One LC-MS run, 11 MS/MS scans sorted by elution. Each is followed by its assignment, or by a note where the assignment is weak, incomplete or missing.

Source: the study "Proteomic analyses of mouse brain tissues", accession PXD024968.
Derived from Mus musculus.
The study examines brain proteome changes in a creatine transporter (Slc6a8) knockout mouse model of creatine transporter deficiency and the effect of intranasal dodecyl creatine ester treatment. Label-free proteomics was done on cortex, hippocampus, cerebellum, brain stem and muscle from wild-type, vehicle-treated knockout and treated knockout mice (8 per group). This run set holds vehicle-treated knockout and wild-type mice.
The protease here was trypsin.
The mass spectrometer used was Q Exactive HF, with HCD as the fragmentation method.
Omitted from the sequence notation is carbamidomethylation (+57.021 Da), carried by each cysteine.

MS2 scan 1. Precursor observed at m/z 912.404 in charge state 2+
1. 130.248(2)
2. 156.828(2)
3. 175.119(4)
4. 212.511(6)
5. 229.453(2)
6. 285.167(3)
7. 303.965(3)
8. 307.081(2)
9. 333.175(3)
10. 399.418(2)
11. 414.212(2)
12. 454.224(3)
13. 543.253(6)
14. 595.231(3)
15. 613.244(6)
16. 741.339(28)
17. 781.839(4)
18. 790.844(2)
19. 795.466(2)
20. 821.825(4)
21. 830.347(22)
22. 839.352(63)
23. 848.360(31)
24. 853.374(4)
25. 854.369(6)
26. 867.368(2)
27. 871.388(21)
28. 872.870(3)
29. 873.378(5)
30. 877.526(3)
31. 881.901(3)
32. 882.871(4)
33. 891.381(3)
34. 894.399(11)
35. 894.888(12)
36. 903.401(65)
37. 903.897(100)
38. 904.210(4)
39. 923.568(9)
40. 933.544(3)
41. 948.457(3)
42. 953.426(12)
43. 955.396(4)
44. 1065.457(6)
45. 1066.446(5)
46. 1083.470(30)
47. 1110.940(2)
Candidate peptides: not identified
Precursor neutral mass: 1822.793 Da

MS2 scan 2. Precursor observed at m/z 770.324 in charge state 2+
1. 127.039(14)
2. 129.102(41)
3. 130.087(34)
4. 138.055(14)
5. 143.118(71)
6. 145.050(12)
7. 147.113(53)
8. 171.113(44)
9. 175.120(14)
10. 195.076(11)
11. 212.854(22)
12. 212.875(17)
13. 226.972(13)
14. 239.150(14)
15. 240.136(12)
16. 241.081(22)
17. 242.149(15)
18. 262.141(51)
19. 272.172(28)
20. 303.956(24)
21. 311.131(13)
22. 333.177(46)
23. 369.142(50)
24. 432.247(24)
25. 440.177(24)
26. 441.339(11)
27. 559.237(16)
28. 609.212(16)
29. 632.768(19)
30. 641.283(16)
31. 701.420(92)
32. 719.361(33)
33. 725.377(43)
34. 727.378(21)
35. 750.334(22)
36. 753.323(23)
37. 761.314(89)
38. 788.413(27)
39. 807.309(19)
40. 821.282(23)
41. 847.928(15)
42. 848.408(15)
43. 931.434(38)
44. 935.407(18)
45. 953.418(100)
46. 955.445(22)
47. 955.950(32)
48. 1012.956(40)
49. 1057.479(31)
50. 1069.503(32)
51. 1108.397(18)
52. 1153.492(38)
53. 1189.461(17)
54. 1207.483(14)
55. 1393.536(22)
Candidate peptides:
#1 EEQAEPDGTEVADK plus a sodium ion in place of a proton (+21.982 Da), site not determined	0.90
Precursor neutral mass: 1538.633 Da
Labelled peaks: y1-H2O 129.10, y1-NH3 130.09, int. VA-CO 143.12, y1 147.11, int. VA 171.11, b2-H2O 241.08, y2 262.14, y3 333.18, b3-H2O 369.14, y4 432.25, b4-H2O 440.18, b5 609.21, y12-NH3++ 632.77, y12++ 641.28, y7 719.36, precursor-H2O++ 761.31, b7 821.28, y9 931.43, b10 1108.40, y11 1153.49, b11-H2O 1189.46, b11 1207.48, b13 1393.54

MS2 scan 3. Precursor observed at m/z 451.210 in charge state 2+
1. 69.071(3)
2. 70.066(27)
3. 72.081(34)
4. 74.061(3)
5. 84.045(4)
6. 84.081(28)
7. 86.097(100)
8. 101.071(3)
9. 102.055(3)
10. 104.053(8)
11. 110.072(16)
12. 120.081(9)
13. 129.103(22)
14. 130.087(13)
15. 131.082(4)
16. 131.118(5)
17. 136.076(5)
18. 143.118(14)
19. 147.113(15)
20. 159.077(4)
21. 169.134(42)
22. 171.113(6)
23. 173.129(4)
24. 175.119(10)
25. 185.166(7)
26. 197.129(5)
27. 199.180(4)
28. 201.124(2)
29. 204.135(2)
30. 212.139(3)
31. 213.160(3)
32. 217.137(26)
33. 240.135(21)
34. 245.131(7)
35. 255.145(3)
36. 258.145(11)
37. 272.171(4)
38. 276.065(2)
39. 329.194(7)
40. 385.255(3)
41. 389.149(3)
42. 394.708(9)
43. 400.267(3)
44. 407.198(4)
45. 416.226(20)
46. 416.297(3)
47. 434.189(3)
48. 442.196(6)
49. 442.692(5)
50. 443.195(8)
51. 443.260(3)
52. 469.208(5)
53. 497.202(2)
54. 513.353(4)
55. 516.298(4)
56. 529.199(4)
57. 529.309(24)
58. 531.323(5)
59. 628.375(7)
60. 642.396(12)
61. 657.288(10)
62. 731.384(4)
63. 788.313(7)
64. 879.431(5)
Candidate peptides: no confident match
Precursor neutral mass: 900.405 Da

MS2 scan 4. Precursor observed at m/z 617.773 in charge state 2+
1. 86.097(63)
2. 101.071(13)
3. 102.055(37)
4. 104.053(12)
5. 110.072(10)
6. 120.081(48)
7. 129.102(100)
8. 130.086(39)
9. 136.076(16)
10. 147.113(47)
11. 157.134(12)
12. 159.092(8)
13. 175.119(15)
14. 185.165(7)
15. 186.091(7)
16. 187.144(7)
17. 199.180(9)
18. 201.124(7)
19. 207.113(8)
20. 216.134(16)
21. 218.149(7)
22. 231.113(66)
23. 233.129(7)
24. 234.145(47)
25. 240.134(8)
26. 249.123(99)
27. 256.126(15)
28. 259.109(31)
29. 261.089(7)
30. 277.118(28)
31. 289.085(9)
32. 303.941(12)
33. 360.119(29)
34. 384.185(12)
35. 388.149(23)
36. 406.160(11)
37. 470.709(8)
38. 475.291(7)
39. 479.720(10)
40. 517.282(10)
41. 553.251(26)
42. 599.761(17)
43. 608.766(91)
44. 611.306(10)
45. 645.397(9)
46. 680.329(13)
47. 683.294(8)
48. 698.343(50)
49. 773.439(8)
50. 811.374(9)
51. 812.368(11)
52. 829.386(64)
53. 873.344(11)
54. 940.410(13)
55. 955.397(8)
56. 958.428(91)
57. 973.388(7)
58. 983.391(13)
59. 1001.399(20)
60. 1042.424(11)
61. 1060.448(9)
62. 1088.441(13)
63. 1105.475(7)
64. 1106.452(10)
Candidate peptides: no confident match
Precursor neutral mass: 1233.531 Da

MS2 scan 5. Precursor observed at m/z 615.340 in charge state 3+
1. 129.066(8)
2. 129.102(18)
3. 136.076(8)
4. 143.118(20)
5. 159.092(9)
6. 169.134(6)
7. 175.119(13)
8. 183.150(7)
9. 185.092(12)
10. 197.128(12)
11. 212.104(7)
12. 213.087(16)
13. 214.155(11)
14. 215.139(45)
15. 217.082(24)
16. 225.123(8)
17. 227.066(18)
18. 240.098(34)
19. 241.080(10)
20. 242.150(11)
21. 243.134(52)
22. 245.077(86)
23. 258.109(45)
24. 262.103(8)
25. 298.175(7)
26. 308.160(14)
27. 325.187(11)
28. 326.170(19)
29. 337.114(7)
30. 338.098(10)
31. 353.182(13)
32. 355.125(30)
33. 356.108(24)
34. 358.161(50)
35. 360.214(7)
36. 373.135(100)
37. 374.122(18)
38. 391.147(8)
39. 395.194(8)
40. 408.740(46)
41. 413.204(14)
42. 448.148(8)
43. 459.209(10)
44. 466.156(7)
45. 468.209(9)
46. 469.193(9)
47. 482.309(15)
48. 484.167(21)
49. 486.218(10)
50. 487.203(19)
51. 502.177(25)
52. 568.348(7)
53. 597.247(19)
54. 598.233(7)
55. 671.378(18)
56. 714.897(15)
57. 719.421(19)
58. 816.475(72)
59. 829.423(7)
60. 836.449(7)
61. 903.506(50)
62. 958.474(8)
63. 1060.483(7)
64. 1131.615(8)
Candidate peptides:
#1 GIGWSPLGSLEAEKNKR via the M+2 peak	0.65
#2 something else	0.35
Precursor neutral mass: 1842.998 Da (M+2 peak)
Labelled peaks: a2 143.12, imm W 159.09, y1 175.12, y12++ 671.38, y13++ 714.90, y15++ 836.45, y10 1131.62

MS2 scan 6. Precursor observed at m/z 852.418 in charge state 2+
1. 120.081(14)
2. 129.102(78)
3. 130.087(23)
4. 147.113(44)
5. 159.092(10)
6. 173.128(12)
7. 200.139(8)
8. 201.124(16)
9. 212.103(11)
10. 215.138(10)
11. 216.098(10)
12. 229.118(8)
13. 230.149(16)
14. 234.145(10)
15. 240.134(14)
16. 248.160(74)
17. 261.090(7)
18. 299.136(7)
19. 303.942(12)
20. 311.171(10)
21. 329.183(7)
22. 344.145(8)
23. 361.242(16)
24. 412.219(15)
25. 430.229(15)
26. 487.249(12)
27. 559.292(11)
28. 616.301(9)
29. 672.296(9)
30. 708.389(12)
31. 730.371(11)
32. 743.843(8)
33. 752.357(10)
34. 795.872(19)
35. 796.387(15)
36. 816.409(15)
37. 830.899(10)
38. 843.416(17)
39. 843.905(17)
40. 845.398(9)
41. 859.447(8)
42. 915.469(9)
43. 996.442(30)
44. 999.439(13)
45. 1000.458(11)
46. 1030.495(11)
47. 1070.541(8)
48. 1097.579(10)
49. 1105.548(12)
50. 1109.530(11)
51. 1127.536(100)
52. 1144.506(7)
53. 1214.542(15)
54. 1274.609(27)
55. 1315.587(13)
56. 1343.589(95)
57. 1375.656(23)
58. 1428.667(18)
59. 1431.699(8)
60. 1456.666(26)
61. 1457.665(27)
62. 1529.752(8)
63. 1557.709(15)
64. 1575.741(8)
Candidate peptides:
#1 LSQTFPNADFAEITK with a sodium ion in place of a proton (+21.982 Da); the site is not settled	0.90
Precursor neutral mass: 1702.821 Da
Labelled peaks: imm F 120.08, y1-H2O 129.10, y1-NH3 130.09, y1 147.11, a2 173.13, b2 201.12, int. PN 212.10, int. IT 215.14, int. SQ 216.10, y2-H2O 230.15, y2 248.16, b3-H2O 311.17, b3 329.18, y3 361.24, b4-H2O 412.22, b4 430.23, b5-H2O 559.29, y6 708.39, y13-NH3++ 743.84, y13++ 752.36, y14++ 795.87, precursor-H2O++ 843.42, precursor-NH3++ 843.91, y7 845.40, b9 996.44, y9 1030.50, y10-H2O 1109.53, y10 1127.54, b11 1214.54, y11 1274.61, a12 1315.59, b12 1343.59, y12 1375.66, a13 1428.67, b13 1456.67, b13 isotope 1457.67, b14 1557.71

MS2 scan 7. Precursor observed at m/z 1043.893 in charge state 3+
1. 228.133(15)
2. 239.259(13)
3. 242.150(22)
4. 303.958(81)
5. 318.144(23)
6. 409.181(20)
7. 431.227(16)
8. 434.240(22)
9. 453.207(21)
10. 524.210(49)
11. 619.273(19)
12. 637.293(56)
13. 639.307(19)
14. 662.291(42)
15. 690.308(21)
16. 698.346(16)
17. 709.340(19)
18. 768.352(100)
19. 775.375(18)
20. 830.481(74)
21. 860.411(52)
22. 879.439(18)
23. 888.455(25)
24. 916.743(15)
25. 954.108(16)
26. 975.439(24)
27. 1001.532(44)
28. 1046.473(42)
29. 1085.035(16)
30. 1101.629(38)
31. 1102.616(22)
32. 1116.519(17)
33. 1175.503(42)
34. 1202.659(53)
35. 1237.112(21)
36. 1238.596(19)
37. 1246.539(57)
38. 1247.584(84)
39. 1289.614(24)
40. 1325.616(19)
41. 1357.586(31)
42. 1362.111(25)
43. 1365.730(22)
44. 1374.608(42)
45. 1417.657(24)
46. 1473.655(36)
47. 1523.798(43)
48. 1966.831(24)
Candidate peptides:
#1 LSDHSVEPGKSIILEGTYTGTLPISVTWK via the M+1 peak	0.90
Precursor neutral mass: 3128.657 Da (M+1 peak)
Labelled peaks: y3 434.24, b4 453.21, b6 639.31, b7 768.35, y7 830.48, b21-NH3++ 1085.04, y10 1101.63, y11 1202.66, y12 1365.73, y14 1523.80

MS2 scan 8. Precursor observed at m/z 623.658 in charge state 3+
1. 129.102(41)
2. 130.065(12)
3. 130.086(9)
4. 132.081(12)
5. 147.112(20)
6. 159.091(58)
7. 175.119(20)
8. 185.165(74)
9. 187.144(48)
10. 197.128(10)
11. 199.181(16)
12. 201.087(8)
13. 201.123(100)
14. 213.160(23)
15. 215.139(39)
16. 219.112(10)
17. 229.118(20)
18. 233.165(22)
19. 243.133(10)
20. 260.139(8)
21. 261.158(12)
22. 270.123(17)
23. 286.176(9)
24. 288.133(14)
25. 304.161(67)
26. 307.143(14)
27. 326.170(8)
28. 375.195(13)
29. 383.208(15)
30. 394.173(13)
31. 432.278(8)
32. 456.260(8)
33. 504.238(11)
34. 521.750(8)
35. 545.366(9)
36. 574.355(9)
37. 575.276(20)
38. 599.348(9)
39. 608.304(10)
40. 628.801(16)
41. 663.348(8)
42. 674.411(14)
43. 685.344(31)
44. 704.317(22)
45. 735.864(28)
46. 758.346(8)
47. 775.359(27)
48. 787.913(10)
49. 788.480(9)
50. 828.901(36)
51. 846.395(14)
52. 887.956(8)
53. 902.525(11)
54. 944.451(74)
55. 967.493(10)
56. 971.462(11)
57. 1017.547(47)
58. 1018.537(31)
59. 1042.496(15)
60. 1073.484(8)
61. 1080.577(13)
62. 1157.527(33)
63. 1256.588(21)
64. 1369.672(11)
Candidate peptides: unidentified
Precursor neutral mass: 1867.952 Da

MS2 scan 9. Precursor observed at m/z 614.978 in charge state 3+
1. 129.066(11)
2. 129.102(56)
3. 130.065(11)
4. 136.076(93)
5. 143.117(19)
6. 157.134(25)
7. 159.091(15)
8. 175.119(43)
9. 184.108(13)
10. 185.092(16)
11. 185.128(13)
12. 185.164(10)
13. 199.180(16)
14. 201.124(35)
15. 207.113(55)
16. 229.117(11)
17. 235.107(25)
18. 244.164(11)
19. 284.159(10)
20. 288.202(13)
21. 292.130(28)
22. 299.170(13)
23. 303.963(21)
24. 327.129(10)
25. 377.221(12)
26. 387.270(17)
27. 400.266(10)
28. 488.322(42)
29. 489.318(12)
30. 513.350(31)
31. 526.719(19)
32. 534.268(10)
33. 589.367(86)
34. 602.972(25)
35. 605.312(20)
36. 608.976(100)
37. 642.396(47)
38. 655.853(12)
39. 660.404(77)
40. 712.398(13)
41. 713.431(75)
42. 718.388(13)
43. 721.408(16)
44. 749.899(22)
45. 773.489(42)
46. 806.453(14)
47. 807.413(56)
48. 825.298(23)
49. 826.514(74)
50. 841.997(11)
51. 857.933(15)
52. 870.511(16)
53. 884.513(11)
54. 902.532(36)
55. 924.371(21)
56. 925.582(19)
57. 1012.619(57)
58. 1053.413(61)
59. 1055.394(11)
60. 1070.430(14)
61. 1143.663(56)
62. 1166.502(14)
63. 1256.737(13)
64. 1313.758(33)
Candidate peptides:
#1 QTDSTTWVELATTVIR and a sodium ion in place of a proton (+21.982 Da), position not fixed by the fragments	0.90
Precursor neutral mass: 1841.912 Da
Labelled peaks: imm W 159.09, y1 175.12, y2 288.20, b3-H2O 327.13, y3 387.27, y4 488.32, y5 589.37, precursor-H2O+++ 608.98, y6-H2O 642.40, y11++ 655.85, y6 660.40, y13++ 749.90, y7 773.49, y14++ 807.41, y15++ 857.93, b9-NH3 1053.41, b9 1070.43, b10-NH3 1166.50

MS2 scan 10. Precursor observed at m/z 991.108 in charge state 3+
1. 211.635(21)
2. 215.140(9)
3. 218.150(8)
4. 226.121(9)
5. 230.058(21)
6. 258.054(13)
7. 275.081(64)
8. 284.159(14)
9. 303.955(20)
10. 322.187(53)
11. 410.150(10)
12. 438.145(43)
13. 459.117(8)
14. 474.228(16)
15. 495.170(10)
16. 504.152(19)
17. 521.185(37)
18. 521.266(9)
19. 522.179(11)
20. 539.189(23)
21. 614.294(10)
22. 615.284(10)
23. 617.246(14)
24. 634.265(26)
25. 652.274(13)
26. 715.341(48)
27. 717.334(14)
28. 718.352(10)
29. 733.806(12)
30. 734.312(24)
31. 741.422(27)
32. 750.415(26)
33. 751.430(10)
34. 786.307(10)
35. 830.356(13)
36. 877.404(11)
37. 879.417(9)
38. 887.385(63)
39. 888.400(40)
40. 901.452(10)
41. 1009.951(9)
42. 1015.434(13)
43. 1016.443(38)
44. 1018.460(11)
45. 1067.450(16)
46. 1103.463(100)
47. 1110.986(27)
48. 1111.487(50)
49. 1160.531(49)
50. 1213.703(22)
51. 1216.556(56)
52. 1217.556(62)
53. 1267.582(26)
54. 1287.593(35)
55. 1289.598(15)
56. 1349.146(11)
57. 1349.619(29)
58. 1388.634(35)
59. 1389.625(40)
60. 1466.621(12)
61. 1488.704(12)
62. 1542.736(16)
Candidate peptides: none found
Precursor neutral mass: 2970.302 Da

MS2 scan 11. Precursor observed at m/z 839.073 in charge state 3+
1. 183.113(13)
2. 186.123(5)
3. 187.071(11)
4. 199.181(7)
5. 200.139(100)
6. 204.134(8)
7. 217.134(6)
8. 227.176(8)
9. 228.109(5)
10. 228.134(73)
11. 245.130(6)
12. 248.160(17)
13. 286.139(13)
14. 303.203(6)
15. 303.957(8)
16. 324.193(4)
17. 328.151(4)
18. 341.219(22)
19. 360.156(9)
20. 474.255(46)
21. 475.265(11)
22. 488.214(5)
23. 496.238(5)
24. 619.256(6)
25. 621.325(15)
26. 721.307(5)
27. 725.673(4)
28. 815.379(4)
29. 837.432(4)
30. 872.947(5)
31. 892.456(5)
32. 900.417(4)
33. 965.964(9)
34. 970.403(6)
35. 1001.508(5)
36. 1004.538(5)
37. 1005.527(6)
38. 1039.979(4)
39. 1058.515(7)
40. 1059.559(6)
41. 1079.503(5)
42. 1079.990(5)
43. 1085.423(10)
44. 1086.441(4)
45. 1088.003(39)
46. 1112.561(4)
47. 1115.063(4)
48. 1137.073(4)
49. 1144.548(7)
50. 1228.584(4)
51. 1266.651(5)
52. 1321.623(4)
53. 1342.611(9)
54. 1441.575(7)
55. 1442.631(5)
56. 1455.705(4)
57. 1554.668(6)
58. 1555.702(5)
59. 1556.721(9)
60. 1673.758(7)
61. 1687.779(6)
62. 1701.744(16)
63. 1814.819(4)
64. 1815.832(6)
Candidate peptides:
#1 NIIPFDQMTIDDLNEIFPETK and a sodium ion in place of a proton (+21.982 Da), position not fixed by the fragments	0.90
Precursor neutral mass: 2514.197 Da
Labelled peaks: int. II-CO 199.18, a2 200.14, int. PF-CO 217.13, int. II 227.18, b2 228.13, int. PF 245.13, y2 248.16, b3-NH3 324.19, int. PET 328.15, b3 341.22, int. PFD 360.16, y4 474.26, int. PFDQ 488.21, int. PFDQM 619.26, y5 621.33, y18+++ 725.67, y18-NH3++ 1079.50, y18++ 1088.00, y9 1112.56, y19++ 1144.55, y11 1342.61, y12 1455.71, y14 1687.78, y15 1815.83